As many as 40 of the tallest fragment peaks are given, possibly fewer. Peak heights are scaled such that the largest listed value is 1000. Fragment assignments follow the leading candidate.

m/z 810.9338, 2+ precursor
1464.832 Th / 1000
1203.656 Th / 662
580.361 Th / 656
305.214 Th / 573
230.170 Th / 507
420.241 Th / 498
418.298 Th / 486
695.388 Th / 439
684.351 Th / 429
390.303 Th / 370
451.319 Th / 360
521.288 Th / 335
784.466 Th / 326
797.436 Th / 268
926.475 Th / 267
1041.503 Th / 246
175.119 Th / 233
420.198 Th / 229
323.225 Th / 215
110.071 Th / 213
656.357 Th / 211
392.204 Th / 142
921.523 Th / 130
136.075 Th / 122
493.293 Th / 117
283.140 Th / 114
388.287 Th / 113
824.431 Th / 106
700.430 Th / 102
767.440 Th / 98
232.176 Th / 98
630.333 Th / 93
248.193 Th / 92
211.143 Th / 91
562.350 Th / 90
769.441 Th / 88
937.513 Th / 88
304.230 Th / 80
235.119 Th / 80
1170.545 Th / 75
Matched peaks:
451.32  y1 +K(tmtpro)
580.36  y2 +E
695.39  y3 +N(deam)
824.43  y4 +E
937.51  y5 +L
420.24  b1 +(tmtpro)-D
521.29  b2 +T
684.35  b3 +Y
797.44  b4 +L
926.48  b5 +E
1041.50  b6 +N(deam)
1170.55  b7 +E
562.35  y2-H2O
493.29  a2
656.36  a3
769.44  a4
136.08  imm Y
305.21  intact tag
Peptide matches:
* (tmtpro)-DTYLEN(deam)EK(tmtpro)	confident
Modifications: a TMTpro tag on the N-terminus, deamidation on N6 and a TMTpro tag on K8 | Formula: C59[13C]14H115N11[15N]4O25 | Explained intensity: 48% | Source protein: Dolichyl-diphosphooligosaccharide--protein glycosyltransferase subunit 1 (Rpn1, Q91YQ5) | Protein's organism: Mus musculus

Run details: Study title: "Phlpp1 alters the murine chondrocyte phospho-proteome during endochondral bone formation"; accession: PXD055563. Source species: Mus musculus. Sample details: material: chondrocytes; extract: total protein (unenriched); fraction: 01. The proteins had been digested by trypsin. Analysis was carried out on Orbitrap Fusion Lumos.